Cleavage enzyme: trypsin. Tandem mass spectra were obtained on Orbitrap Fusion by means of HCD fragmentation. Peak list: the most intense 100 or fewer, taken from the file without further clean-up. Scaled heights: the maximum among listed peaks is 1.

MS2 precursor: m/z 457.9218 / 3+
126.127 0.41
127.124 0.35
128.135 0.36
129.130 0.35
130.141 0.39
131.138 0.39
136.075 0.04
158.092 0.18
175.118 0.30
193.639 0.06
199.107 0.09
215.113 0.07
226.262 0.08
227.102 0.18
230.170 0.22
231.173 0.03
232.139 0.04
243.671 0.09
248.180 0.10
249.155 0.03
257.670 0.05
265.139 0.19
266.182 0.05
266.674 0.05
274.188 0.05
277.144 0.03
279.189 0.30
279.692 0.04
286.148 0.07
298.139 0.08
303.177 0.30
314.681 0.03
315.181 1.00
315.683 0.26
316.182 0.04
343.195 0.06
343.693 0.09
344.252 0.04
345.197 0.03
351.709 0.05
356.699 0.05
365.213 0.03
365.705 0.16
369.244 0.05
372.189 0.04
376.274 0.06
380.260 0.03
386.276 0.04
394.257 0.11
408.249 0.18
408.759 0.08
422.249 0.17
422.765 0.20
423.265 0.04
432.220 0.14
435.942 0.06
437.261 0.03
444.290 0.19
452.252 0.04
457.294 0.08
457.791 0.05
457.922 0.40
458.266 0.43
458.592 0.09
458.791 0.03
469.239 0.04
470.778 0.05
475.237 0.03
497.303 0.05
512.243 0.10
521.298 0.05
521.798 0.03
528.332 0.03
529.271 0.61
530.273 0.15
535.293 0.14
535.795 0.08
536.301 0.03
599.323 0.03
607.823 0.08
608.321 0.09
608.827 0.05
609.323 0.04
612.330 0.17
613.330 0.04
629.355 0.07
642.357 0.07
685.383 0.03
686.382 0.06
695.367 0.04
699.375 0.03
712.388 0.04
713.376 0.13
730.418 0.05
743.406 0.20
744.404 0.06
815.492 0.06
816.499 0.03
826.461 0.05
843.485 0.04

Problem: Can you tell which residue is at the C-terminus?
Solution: It is arginine (R).

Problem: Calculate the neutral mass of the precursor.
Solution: Using (m/z − 1.00728) × 3, the mass is 1370.744 Da.

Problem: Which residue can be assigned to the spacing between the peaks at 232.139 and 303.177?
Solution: The gap amounts to 71.038; the matching residue is alanine (A) at residue mass 71.037.

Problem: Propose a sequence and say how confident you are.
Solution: [TMT6plex]-RQDTLPEAGR
Posterior probability: 99%

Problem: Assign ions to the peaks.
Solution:
y1	175.118
y2	232.139
y3	303.177
y4	432.220
y5	529.271
y5^2	265.139
y6	642.357
y7	743.406
b1	386.276
b1^2	193.639
b2^2	257.670
b3	629.355
b3^2	315.181
b4^2	365.705
b5	843.485
b5^2	422.249
b6^2	470.778
b7^2	535.293
b9^2	599.323
y1-NH3	158.092
y2-NH3	215.113
y3-NH3	286.148
y5-NH3	512.243
b2-NH3	497.303
b2-NH3^2	249.155
b3-NH3	612.330
b4-H2O	712.388
b4-NH3	713.376
b4-H2O^2	356.699
b5-NH3	826.461
a5	815.492
parent-NH3^3	452.252
parent^3	457.922
parent^2	686.382
int PE-CO	199.107
int PE	227.102
int PEA	298.139
whole tag	230.170
tag reporter	126.127
tag reporter	127.124
tag reporter	128.135
tag reporter	129.130
tag reporter	130.141
tag reporter	131.138
whole tag isotope	231.173
b3^2 isotope	315.683
b3^2 2nd isotope	316.182
y5 isotope	530.273
b7^2 isotope	535.795
b7^2 2nd isotope	536.301
b3-NH3 isotope	613.330
y7 isotope	744.404
a5 isotope	816.499

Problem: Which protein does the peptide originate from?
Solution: E3 ubiquitin-protein ligase RNF26 (RNF26, Q9BY78), residues 324 to 333.

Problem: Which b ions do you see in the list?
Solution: b1, b2, b3, b4, b5, b6, b7 and b9.

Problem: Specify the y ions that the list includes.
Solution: y1, y2, y3, y4, y5, y6 and y7.